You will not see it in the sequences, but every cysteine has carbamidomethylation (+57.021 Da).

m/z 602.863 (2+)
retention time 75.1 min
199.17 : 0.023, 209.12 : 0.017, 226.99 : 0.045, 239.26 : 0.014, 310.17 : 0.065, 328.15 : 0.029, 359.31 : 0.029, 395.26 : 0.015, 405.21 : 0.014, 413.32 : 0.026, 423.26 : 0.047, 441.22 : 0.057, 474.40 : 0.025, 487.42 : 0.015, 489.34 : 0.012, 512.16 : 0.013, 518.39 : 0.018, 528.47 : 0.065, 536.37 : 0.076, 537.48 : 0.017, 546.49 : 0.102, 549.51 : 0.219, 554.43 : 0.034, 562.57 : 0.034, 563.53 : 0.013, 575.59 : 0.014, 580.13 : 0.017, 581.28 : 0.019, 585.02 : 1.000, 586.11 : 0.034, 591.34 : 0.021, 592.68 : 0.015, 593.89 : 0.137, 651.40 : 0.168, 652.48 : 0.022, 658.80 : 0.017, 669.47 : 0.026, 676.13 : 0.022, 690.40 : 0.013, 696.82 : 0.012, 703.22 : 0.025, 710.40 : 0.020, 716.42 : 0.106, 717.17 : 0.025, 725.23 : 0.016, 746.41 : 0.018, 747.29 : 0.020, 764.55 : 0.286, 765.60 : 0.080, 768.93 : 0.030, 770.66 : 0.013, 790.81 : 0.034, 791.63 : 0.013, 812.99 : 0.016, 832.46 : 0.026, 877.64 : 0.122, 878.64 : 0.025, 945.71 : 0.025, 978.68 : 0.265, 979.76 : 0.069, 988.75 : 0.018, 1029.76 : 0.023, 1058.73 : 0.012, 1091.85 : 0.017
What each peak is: no assignments
Peptide call: not identified
Neutral mass: 1203.711 Da

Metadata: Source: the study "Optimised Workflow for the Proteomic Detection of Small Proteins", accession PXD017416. The biological material was derived from Bacillus subtilis subsp. subtilis str. 168. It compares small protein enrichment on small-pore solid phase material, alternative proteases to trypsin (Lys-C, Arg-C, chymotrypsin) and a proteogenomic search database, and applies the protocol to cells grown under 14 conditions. Sample conditions: strain: 168 trp+; material: cells (intracellular proteins); extract: Lys-C digest; method: LTQ Orbitrap Elite, CID. Enzyme used for proteolysis: trypsin. Which fragmentation method? CID. Fragment tolerance: 0.5 m/z.